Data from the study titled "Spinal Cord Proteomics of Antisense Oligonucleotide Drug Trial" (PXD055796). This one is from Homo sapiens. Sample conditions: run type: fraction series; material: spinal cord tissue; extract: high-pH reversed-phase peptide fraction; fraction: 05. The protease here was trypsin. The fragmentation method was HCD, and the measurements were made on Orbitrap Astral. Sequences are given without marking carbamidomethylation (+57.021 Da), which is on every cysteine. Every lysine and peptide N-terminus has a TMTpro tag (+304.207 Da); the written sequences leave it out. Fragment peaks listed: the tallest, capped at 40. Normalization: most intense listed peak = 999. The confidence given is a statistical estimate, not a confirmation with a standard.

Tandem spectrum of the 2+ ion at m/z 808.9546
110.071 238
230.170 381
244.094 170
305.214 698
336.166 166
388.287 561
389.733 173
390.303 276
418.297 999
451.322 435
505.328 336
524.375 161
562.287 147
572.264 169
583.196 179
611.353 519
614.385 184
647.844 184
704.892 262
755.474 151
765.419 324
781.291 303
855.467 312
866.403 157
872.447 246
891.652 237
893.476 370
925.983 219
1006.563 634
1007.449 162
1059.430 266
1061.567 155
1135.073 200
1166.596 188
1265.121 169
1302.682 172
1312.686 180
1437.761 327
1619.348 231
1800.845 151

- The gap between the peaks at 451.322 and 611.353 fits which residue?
  The difference is 160.031, which corresponds to cysteine (C) with carbamidomethylation, residue mass 160.031.

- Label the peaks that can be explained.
  y1 +K (451.322), y2 +C (611.353), b1 +L (418.297), b2 +S (505.328), b4 +ME (765.419), b5 +Q (893.476), b6 +I (1006.563), b7 +C (1166.596), a1 (390.303), intact tag (305.214)

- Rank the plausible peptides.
  LSMEQICK
Certainty: 99%
Competing matches: -

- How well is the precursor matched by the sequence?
  theoretical_mz=808.9534; error=+1.5 ppm.

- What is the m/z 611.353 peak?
  That's y2 at m/z 611.353, in other words the last 2 residues (CK), charge 1+.